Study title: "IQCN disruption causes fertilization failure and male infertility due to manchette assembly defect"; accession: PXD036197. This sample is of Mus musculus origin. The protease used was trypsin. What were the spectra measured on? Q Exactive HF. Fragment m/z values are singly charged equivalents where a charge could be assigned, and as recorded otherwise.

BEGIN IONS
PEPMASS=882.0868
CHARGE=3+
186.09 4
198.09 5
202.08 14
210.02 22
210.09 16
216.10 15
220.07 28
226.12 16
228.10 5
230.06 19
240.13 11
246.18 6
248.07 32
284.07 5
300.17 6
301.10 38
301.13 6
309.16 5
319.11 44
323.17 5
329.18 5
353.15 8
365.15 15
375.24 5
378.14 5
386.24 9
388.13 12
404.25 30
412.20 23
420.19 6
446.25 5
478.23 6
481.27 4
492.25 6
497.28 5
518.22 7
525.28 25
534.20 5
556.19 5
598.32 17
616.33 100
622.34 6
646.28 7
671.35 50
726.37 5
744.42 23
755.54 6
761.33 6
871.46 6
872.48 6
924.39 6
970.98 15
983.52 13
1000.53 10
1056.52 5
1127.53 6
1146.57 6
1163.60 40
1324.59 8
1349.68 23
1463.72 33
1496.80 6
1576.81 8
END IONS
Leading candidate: C[+57.0215]SASQGISNYLNWYQQKPDGTVK
Certainty: high, 99%
Calculated mass: 2643.2388 Da
Precursor error: -0.1 ppm
Specificity: one end was not made by the enzyme
Residues the ladder does not order: C1-S2, S4-Q5, G6-I7, S8-Y10, P18-D19, G20-T21, V22-K23
Labelled peaks:
QG internal	186.09
SQ-H2O internal	198.09
SN internal	202.08
SQ internal	216.10
a2+	220.07
b2-H2O+	230.06
y2+	246.18
b2+	248.07
b3-H2O+	301.10
NW internal	301.13
b3+	319.11
SNY internal	365.15
y4-H2O+	386.24
b4-H2O+	388.13
y4+	404.25
YQQ internal	420.19
ISNY internal	478.23
b5+	534.20
y6-H2O+	598.32
y6+	616.33
y7+	744.42
y8+	872.48
y16++	970.98
y9-NH3+	983.52
y9+	1000.53
y10-NH3+	1146.57
y10+	1163.60
y11+	1349.68
y12+	1463.72
y13+	1576.81